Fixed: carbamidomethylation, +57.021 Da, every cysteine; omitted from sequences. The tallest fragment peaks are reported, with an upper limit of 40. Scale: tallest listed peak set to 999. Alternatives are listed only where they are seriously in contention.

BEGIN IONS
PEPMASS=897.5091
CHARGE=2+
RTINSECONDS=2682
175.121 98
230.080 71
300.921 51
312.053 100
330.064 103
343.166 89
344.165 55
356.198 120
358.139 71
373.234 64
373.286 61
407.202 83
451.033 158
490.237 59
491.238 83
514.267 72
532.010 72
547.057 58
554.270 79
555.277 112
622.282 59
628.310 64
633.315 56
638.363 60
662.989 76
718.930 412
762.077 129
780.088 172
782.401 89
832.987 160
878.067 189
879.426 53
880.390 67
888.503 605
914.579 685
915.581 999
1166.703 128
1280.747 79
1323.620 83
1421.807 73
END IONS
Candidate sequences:
1. ELDRNPSLLIAAQPTR [good, 90%]
Modified residues: none; Elemental formula: C77H132N24O25; Theoretical neutral mass: 1792.9795 Da; Cleavages seen: 5 of 15; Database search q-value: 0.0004; Neutral mass: 1793.004 Da; Order taken from the database: L2-D3, P6-T15
Interpreted peaks:
p-H2O++ 888.503
y13++ 718.930
y15++ 832.987
y11 1166.703
y3-NH3 356.198
y1 175.121
y12 1280.747
b4 514.267
b5 628.310
b12-H2O++ 638.363

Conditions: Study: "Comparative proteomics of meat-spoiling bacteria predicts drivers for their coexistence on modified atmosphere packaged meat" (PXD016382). Sample details: material: bacterial cells; medium: meat simulation medium; time: exponential growth phase. The proteins were cleaved with trypsin. For these measurements the instrument was Q Exactive HF-X and fragmentation was done by HCD.